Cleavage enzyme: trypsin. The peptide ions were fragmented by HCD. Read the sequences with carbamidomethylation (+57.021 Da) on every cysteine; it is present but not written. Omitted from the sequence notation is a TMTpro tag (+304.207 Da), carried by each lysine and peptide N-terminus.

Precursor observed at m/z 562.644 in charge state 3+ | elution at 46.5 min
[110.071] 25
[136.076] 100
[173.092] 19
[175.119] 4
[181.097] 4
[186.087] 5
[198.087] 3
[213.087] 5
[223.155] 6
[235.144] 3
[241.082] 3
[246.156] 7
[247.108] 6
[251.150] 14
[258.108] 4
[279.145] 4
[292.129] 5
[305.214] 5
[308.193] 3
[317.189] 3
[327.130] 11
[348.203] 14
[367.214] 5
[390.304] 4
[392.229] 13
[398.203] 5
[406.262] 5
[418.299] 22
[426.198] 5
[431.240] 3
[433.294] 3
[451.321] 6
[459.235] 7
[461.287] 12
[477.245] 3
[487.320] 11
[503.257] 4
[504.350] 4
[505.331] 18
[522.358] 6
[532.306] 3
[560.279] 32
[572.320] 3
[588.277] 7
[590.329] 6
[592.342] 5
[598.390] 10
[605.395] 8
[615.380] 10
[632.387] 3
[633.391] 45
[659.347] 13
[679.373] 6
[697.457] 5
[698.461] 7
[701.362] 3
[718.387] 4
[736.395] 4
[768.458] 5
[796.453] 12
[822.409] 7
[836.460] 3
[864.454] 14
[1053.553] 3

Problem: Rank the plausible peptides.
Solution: {"LSQYQEPIHLPG": "98%"}

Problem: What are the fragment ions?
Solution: [(110.071, "Imm-H"), (136.076, "Imm-Y"), (173.092, "y2+"), (223.155, "int IH-CO"), (251.150, "int IH"), (258.108, "int QE"), (292.129, "int QY"), (305.214, "whole tag"), (317.189, "y6++"), (348.203, "int PIH"), (390.304, "a1+"), (418.299, "b1+"), (461.287, "int PIHL"), (477.245, "int EPIH"), (487.320, "b2-H2O+"), (505.331, "b2+"), (605.395, "a3+"), (615.380, "b3-H2O+"), (633.391, "b3+"), (768.458, "a4+"), (796.453, "b4+"), (1053.553, "b6+")]

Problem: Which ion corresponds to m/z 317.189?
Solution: m/z 317.189 is due to y6++, that is, the last 6 residues (PIHLPG), charge 2+.